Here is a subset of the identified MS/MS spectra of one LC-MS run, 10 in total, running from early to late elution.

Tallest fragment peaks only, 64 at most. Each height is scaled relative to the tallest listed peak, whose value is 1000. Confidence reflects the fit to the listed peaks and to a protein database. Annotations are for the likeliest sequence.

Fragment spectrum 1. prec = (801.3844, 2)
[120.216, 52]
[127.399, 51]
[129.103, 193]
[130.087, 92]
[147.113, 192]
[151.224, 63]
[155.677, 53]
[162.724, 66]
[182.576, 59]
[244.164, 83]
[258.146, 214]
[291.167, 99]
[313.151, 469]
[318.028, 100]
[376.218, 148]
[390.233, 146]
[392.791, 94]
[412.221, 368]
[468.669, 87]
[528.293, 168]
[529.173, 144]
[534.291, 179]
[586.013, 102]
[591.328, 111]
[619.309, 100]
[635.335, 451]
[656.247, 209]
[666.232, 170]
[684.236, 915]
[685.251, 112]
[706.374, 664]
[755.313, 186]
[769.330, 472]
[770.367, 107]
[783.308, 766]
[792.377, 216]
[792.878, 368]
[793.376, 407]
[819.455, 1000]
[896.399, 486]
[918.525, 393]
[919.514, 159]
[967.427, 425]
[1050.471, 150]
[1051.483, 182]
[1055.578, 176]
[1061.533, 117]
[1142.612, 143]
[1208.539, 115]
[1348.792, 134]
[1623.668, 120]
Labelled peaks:
y8 819.455
b6 684.236
b7 783.308
y7 706.374
b8 896.399
y6 635.335
b9 967.427
precursor-NH3²⁺ M+1 793.376
y9 918.525
precursor-NH3²⁺ 792.878
precursor-H2O²⁺ 792.377
y2-NH3 258.146
a6 656.247
y1-H2O 129.103
y1 147.113
a7 755.313
b10-H2O M+1 1051.483
y5 534.291
y10 1055.578
b6-H2O 666.232
y10²⁺ 528.293
b10-H2O 1050.471
y3 376.218
b5-H2O 529.173
y11 1142.612
b12-H2O 1208.539
y1-NH3 130.087
Match: [Gln->pyro-Glu]-QSC[Carbamidomethyl]TSHVLATGTTQK
Match confidence: high

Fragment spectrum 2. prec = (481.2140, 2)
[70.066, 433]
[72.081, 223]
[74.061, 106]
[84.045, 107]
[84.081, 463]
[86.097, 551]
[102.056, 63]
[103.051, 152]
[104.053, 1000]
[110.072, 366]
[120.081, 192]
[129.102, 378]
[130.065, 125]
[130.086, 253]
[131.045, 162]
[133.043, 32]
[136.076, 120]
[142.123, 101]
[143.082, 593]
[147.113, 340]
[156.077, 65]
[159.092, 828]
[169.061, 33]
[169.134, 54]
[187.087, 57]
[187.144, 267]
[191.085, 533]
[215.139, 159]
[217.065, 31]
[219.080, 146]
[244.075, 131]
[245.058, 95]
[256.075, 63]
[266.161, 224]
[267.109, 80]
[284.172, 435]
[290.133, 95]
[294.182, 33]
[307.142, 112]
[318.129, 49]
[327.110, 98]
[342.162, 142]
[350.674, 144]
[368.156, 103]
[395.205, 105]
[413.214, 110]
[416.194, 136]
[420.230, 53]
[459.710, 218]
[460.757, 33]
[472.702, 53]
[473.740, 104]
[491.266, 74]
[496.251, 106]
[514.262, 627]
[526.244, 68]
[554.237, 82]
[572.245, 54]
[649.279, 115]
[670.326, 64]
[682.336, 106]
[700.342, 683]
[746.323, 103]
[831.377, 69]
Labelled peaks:
imm. M 104.053
imm. W 159.092
y5 700.342
y4 514.262
imm. K-NH3 84.081
y2 284.172
y1-H2O 129.102
imm. H 110.072
y1 147.113
y1-NH3 130.086
y2-H2O 266.161
b1 131.045
a1 103.051
y5²⁺ 350.674
y5-NH3²⁺ 342.162
y6²⁺ 416.194
b2-H2O 244.075
y3 413.214
imm. E-H2O 84.045
y4-H2O 496.251
imm. T 74.061
y5-H2O 682.336
y3-H2O 395.205
internal TEH 368.156
internal MW-CO 290.133
internal WTEH 554.237
internal EH 267.109
y6 831.377
imm. E 102.056
precursor-NH3²⁺ 472.702
internal MW 318.129
Match: [Carbamyl]-SMWTEHK
Match confidence: high

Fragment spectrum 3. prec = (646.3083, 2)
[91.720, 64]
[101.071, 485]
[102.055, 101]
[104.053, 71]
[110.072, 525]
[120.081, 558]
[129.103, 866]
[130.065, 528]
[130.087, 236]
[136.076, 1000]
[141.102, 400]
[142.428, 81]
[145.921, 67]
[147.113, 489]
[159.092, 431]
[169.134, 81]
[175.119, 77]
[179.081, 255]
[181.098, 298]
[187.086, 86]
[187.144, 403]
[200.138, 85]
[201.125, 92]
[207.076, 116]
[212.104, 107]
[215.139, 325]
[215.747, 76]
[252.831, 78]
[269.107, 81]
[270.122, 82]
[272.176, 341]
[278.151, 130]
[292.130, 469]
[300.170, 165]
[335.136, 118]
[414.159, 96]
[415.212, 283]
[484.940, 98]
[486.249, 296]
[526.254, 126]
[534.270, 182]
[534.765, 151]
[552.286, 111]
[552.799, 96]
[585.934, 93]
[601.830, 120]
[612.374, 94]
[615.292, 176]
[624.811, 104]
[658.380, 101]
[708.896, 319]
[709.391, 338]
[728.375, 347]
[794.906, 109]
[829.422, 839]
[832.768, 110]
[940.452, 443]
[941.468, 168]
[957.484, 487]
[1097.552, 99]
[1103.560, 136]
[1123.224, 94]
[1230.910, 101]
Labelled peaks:
imm. Y 136.076
y1-H2O 129.103
y7 829.422
imm. H 110.072
y1 147.113
y8 957.484
imm. Q 101.071
y8-NH3 940.452
internal TL-CO 187.144
y6 728.375
internal TL 215.139
y4 486.249
y3 415.212
a1 179.081
y1-NH3 130.087
y9-H2O²⁺ 534.270
y5 615.292
y9-NH3²⁺ 534.765
y2 278.151
b2 335.136
b1 207.076
imm. E 102.055
internal HM 269.107
imm. M 104.053
Match: [Carbamyl]-YQQTLEAHMK
Match confidence: high

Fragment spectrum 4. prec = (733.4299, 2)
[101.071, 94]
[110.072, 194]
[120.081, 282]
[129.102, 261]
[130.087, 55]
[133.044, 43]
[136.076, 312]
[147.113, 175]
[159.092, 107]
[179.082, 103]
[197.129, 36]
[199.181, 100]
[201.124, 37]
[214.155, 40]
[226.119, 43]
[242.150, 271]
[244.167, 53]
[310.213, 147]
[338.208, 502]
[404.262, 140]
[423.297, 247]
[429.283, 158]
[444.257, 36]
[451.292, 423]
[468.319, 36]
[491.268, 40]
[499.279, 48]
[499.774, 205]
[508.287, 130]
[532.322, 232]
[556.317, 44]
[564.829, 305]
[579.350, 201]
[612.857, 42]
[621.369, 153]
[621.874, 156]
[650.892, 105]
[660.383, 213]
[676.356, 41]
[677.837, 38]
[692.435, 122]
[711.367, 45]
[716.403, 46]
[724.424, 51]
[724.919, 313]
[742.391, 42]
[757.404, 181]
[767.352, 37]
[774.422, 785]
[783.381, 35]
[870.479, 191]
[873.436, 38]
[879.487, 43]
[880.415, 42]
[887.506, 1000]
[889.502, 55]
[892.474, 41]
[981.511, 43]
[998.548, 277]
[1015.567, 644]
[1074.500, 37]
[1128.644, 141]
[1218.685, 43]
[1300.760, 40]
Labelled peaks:
y7 887.506
y6 774.422
y8 1015.567
b3 338.208
b4 451.292
precursor-NH3²⁺ 724.919
y9²⁺ 564.829
y8-NH3 998.548
internal LQ 242.150
y1-H2O 129.102
a4 423.297
y4 532.322
y5 660.383
y8-NH3²⁺ 499.774
b5 579.350
y7-NH3 870.479
y6-NH3 757.404
y1 147.113
y10²⁺ M+1 621.874
y10²⁺ 621.369
a3 310.213
y9 1128.644
y3 404.262
y8²⁺ 508.287
b6 692.435
imm. Q 101.071
y1-NH3 130.087
precursor-H2O²⁺ 724.424
y8-H2O²⁺ 499.279
y9-NH3²⁺ 556.317
b10 1218.685
y10-NH3²⁺ 612.857
internal LQ-CO 214.155
y7²⁺ 444.257
a2 197.129
internal LLLQ 468.319
Match: [Gln->pyro-Glu]-QLLLQLNQQRTK
Match confidence: high

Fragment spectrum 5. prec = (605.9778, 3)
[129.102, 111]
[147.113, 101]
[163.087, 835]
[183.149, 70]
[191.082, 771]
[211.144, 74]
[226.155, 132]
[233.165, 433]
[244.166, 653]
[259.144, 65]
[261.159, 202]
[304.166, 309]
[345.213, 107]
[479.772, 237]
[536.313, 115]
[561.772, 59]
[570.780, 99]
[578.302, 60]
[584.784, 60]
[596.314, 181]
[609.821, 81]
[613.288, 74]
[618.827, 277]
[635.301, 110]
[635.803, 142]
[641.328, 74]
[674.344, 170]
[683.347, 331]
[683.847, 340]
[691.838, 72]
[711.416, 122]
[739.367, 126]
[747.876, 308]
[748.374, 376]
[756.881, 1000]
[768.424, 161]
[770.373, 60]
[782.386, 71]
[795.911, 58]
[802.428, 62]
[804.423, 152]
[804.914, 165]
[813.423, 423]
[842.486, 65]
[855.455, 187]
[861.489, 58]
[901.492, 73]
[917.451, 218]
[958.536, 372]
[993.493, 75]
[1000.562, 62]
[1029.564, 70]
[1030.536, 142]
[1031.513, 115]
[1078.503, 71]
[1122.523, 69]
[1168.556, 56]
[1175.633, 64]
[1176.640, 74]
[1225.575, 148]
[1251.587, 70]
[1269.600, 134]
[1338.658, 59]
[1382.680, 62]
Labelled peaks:
y13²⁺ 756.881
a1 163.087
b1 191.082
y2 244.166
internal LF-CO 233.165
y14²⁺ 813.423
y13-NH3²⁺ 748.374
y12²⁺ M+1 683.847
y12²⁺ 683.347
b2 304.166
y13-H2O²⁺ 747.876
y11²⁺ 618.827
internal LF 261.159
y5 596.314
y12-H2O²⁺ 674.344
y14-NH3²⁺ 804.914
y14-H2O²⁺ 804.423
y2-H2O 226.155
y1-H2O 129.102
y3 345.213
y1 147.113
y11-H2O²⁺ 609.821
y7 782.386
y5-H2O 578.302
Match: [Carbamyl]-FLFEGQRIADNHTPK
Match confidence: high

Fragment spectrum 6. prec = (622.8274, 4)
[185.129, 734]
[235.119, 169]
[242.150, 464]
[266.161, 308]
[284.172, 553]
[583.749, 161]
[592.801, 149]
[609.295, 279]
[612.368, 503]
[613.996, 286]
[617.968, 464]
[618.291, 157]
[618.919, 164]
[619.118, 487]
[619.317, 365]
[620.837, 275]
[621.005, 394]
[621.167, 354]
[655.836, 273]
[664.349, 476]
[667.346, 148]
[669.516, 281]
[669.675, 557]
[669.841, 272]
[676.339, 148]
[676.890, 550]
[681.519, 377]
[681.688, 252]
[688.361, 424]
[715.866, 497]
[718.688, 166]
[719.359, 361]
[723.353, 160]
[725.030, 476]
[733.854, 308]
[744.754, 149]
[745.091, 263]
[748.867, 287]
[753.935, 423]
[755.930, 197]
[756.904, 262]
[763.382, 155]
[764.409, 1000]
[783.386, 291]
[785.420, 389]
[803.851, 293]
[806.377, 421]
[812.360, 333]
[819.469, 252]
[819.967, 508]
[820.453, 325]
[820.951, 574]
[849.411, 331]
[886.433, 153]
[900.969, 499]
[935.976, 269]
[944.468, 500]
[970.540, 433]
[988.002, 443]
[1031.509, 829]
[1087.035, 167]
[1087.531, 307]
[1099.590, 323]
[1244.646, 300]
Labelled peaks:
y12²⁺ 764.409
y17²⁺ 1031.509
b2 185.129
y13²⁺ 820.951
y2 284.172
y14²⁺ 900.969
y10²⁺ 664.349
y16²⁺ 988.002
y2-H2O 266.161
y18-NH3²⁺ M+1 1087.531
y10-NH3²⁺ 655.836
y15-NH3²⁺ 935.976
y18-NH3²⁺ 1087.035
Match: LALQSSSC[Carbamidomethyl]LSLFRDEVFHIHK as its M+1 isotope
Match confidence: fairly high

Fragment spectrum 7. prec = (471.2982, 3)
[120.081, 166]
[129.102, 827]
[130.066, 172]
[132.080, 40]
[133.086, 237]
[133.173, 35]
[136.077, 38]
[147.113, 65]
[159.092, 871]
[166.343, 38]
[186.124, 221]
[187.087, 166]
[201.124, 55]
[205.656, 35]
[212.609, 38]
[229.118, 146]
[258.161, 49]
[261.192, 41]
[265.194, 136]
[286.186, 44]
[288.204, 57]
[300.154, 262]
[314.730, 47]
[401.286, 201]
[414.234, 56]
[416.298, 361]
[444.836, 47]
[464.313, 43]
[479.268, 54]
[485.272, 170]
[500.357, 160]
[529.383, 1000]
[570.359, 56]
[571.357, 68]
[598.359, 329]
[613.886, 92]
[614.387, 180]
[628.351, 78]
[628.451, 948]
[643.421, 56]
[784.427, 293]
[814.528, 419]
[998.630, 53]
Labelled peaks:
y4 529.383
y5 628.451
imm. W 159.092
y1-H2O 129.102
y6 814.528
y3 416.298
b6 598.359
b7 784.427
internal LDA 300.154
b2 186.124
b5 485.272
internal LD 229.118
y4²⁺ 265.194
y10²⁺ 613.886
y1 147.113
a6 570.359
b4 414.234
internal LD-CO 201.124
y5²⁺ 314.730
y2-NH3 286.186
y7²⁺ 464.313
Match: GKLDALWVLLRK
Match confidence: high

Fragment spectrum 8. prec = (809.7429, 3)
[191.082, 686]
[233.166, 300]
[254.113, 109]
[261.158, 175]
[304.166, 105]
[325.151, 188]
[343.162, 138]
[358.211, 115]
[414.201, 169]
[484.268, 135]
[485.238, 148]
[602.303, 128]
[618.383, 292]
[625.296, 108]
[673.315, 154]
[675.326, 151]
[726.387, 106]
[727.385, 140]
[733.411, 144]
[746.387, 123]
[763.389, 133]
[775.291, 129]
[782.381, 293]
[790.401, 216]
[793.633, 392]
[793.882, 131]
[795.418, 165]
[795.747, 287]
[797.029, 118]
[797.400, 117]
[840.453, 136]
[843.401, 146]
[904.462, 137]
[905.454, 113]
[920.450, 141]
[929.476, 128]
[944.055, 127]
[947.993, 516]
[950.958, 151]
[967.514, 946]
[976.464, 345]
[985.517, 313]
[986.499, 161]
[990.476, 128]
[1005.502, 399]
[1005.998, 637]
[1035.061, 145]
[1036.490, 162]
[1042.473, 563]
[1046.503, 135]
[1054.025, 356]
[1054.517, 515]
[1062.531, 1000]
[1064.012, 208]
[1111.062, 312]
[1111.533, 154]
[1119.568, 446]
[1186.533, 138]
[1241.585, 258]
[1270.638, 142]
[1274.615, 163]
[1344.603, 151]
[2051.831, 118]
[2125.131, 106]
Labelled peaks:
y19²⁺ 1062.531
y9 967.514
b1 191.082
y18²⁺ M+1 1005.998
y17²⁺ 947.993
y19-NH3²⁺ M+1 1054.517
y18²⁺ 1005.502
y19-NH3²⁺ 1054.025
y6 618.383
b11 1274.615
y7 733.411
b10-NH3 1186.533
internal LND 343.162
y16²⁺ 904.462
y9²⁺ 484.268
b10²⁺ 602.303
y20³⁺ 746.387
y13²⁺ 726.387
b2 304.166
Match: [Carbamyl]-FLNDSEQVARAWPHDTIGSLK
Match confidence: high

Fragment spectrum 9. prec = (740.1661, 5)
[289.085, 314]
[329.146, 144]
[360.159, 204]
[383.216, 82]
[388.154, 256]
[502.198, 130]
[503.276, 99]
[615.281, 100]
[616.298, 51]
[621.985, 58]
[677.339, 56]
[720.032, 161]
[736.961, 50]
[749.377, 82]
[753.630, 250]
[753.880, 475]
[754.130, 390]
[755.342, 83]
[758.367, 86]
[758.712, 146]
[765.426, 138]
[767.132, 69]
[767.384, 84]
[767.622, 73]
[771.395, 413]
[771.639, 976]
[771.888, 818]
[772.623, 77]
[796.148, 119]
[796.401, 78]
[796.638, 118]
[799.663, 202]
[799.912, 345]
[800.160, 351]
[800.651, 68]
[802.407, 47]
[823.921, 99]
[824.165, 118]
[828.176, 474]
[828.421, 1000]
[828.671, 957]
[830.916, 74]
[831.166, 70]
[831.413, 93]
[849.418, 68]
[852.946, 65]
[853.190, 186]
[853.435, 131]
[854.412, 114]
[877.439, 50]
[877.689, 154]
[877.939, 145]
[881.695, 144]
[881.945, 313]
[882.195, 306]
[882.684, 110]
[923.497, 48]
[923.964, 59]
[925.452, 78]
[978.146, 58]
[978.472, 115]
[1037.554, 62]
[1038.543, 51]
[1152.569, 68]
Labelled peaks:
b2 289.085
b3 388.154
a3 360.159
y18³⁺ 720.032
y6 765.426
b4 502.198
b5 615.281
y12³⁺ 503.276
y19³⁺ 758.367
y6²⁺ 383.216
y16-NH3²⁺ 923.964
y16³⁺ 621.985
Match: [Acetyl]-MDVNIAPLRAWDDFFPGSDRFARPDFRDISK
Match confidence: fairly high

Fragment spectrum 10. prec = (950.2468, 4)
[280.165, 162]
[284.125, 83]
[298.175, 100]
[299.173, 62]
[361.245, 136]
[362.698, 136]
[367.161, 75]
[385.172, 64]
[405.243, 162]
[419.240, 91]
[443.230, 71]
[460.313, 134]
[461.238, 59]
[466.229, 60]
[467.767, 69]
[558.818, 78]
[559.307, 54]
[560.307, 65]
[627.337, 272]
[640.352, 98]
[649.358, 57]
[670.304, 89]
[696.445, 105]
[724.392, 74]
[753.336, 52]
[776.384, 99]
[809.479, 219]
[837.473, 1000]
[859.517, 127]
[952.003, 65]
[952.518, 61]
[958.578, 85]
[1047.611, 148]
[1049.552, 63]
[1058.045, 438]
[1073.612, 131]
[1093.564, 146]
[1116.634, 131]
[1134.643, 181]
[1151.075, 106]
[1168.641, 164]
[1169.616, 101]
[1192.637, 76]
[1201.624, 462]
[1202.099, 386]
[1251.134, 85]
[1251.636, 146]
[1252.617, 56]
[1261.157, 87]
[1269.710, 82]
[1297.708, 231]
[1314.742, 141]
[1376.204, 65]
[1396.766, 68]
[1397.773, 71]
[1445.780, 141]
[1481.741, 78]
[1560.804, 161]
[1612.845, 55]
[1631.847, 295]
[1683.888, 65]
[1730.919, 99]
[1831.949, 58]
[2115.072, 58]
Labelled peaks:
b7 837.473
y19²⁺ 1058.045
y14 1631.847
b5 627.337
b11 1297.708
a7 809.479
b10 1134.643
internal PLS-H2O 280.165
y13 1560.804
b9 1047.611
y23²⁺ M+1 1251.636
y20²⁺ 1093.564
y12 1445.780
y11 1314.742
b6²⁺ 362.698
y3 361.245
y4 460.313
b10-H2O 1116.634
y9 1073.612
y21²⁺ 1151.075
y6 696.445
internal PLS 298.175
y15 1730.919
b11-H2O²⁺ 640.352
b7²⁺ 419.240
y23²⁺ 1251.134
y8 958.578
internal DAP 284.125
a11 1269.710
b10-H2O²⁺ 558.818
b6 724.392
b12 M+1 1397.773
b8²⁺ 467.767
b12 1396.766
y17²⁺ 952.003
internal PLSYV 560.307
b15 1683.888
internal TDAP 385.172
internal PLSY 461.238
y16 1831.949
y19 2115.072
b11²⁺ 649.358
b14 1612.845
b10-NH3²⁺ 559.307
Match: LGRWNPLPLSYVTDAPDATVADMLQDVYHVVTLK
Match confidence: high

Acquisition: The analysed material came from Homo sapiens. The sample: strain: U2OS; treatment: hydroxyurea; time: 2 h; extract: His10-SUMO-2 conjugate purification (denaturing). Protease for the digest: trypsin. Ion dissociation was performed by HCD.